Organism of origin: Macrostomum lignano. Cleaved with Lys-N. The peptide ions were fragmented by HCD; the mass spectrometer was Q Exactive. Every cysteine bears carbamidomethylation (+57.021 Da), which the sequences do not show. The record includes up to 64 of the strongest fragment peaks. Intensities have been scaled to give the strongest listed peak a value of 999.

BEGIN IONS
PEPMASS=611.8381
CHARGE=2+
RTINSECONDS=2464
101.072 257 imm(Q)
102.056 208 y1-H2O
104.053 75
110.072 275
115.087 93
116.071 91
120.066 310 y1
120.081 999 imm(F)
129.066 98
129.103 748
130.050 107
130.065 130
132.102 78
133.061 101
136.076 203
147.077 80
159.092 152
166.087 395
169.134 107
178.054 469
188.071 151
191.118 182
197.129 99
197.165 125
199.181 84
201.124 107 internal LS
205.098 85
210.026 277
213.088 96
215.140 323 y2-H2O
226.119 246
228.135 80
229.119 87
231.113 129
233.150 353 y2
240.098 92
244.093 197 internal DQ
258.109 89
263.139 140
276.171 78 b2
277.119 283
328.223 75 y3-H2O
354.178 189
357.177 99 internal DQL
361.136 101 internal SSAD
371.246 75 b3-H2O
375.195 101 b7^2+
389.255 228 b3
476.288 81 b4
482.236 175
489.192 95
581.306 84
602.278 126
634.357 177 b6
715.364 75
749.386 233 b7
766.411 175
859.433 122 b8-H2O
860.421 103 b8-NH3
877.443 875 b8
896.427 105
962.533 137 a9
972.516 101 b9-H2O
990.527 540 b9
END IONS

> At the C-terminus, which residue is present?
Threonine, i.e. T.

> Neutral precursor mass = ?
The neutral mass is 1221.662 Da, from (m/z − 1.00728) × 2.

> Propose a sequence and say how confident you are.
KFLSSADQLLT
How sure: high
Could also be: none

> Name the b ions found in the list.
b2, b3, b4, b6, b7, b8 and b9.

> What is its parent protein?
Spectrin beta chain (BOX15_Mlig003403g1, A0A267EED9), residues 1374 to 1384; it is shared, with other genes numbering 2.

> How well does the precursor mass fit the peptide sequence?
A theoretical m/z of 611.8375 puts the error at +0.9 ppm.

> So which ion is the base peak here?
The signal at m/z 120.081 corresponds to imm(F), namely the immonium ion of phenylalanine.